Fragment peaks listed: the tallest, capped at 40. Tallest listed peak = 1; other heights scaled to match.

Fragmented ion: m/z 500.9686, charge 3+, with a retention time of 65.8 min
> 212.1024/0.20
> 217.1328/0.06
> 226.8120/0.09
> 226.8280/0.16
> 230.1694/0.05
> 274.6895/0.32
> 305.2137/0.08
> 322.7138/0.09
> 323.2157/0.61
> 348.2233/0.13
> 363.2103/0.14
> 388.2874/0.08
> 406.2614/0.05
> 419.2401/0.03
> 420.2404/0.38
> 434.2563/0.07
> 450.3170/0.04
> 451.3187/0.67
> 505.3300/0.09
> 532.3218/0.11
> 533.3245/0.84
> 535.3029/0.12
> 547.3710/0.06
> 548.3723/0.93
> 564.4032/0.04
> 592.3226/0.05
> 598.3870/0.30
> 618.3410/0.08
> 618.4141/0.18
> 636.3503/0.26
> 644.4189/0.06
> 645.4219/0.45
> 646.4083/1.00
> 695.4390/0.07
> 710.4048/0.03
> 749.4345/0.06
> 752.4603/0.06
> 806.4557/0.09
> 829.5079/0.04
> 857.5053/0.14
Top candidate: [TMTpro]-TETLGPFK[TMTpro]
Chance of being right: 99%
Molecular formula: C57[13C]14H115N11[15N]4O19
Mass error: -0.3 ppm
Explained intensity: 24%
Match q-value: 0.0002
Protein match: Putative lysophosphatidic acid acyltransferase (Bd1844, Q6MM04)
Taxon: Bdellovibrio bacteriovorus
Observed mass: 1499.884 Da
Stretches of unproven order: none
Fragment annotation: {"451.3187": "y1+", "598.3870": "y2+", "695.4390": "y3+", "348.2233": "y3++", "752.4603": "y4+", "406.2614": "b1+", "535.3029": "b2+", "636.3503": "b3+", "749.4345": "b4+", "806.4557": "b5+", "618.3410": "b3-H2O+", "305.2137": "cleaved tag"}

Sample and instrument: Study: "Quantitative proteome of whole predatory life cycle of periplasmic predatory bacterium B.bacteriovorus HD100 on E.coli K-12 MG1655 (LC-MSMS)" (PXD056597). The analysed material came from Bdellovibrio bacteriovorus HD100. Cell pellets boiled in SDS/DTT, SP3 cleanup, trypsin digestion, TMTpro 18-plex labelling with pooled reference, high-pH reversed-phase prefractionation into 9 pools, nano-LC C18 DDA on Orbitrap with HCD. Sample details: strain: HD100 and K-12 MG1655; material: cell pellet; genotype: wild type; medium: Ca/HEPES buffer. Peptides were generated by digestion with trypsin. The measurements were made on Orbitrap Fusion Lumos.